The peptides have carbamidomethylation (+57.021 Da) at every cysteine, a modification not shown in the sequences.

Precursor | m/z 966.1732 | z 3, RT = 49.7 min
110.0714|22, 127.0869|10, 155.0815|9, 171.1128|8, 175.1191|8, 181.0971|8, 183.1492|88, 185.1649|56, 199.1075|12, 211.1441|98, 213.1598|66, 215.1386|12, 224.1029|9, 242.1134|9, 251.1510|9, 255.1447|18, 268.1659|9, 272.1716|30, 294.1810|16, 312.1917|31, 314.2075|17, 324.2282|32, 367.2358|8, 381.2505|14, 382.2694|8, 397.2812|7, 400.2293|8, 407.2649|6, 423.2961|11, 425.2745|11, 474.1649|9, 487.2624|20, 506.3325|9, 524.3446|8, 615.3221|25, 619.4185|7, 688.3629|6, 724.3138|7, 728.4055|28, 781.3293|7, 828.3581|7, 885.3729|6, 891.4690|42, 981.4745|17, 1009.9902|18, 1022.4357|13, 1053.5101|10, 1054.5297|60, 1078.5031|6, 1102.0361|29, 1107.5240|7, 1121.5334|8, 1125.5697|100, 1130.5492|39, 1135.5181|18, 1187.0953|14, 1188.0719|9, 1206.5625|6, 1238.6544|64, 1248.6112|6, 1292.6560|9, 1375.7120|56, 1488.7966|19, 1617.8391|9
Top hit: VLTPLLGPSGPSCELHLAYYLQSQPR 99%
Chemical formula: C131H206N34O38S; Monoisotopic mass: 2895.4953 Da; Explained intensity: 90%; Measured neutral mass: 2895.498 Da; Order taken from the database: V1-L2, P4-L5, P11-C13
Peak identities:
110.0714 → Imm-H
127.0869 → int GP-28
155.0815 → int GP
171.1128 → int LG
175.1191 → y1
181.0971 → int TP-18
183.1492 → int PL-28
185.1649 → a2
199.1075 → int TP
211.1441 → int PL
213.1598 → b2
215.1386 → int LT
224.1029 → int GPS-18
242.1134 → int GPS
251.1510 → int LH
255.1447 → y2-17
268.1659 → int LGP
272.1716 → y2
294.1810 → int LTP-18
312.1917 → int LTP
314.2075 → b3
324.2282 → int PLL
381.2505 → int PLLG
400.2293 → y3
425.2745 → int LTPL
474.1649 → int PSCE
487.2624 → y4
506.3325 → b5-18
524.3446 → b5
615.3221 → y5
619.4185 → b6-18
688.3629 → y11^2+
724.3138 → int PSCELH
728.4055 → y6
891.4690 → y7
981.4745 → y16^2+
1009.9902 → y17^2+
1053.5101 → y18^2+
1054.5297 → y8
1102.0361 → y19^2+
1121.5334 → y20-18^2+
1125.5697 → y9
1130.5492 → y20^2+
1187.0953 → y21^2+
1238.6544 → y10
1375.7120 → y11
1488.7966 → y12
1617.8391 → y13

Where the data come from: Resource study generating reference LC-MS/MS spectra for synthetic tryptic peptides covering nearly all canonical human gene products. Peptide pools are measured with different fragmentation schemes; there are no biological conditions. Conditions of this sample: run type: standard. Dissociation method: HCD. Material: synthetic peptides.